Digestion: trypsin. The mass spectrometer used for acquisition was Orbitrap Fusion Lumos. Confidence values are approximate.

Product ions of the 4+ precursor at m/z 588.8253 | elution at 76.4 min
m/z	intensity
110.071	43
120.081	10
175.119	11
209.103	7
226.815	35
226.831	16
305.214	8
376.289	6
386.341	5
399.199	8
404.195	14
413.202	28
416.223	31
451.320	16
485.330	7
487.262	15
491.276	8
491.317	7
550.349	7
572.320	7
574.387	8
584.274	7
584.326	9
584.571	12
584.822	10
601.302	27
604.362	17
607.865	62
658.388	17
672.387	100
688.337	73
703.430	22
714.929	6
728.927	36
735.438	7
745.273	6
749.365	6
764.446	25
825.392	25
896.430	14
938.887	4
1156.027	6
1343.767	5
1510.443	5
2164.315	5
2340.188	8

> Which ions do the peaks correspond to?
175.119: y1 +R, 416.223: y4 +PGS, 487.262: y5 +A, 601.302: y6 +N, 688.337: y7 +S, 825.392: y8 +H, 413.202: y8++, 896.430: y9 +A, 749.365: y14++, 550.349: b7++, 607.865: b8++ +D, 1343.767: b9 +E, 672.387: b9++, 728.927: b10++ +L, 764.446: b11++ +A, 399.199: y4-NH3, 584.274: y6-NH3, 404.195: y8-H2O++, 584.326: parent-H2O++++, 584.571: parent-NH3++++, 209.103: AH internal, 110.071: immonium H, 305.214: whole tag, 584.822: parent-NH3++++ M+1

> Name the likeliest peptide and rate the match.
(+304.21)-RPALILMDELAHSNAPGSR
Confidence: 0.99
Also possible: -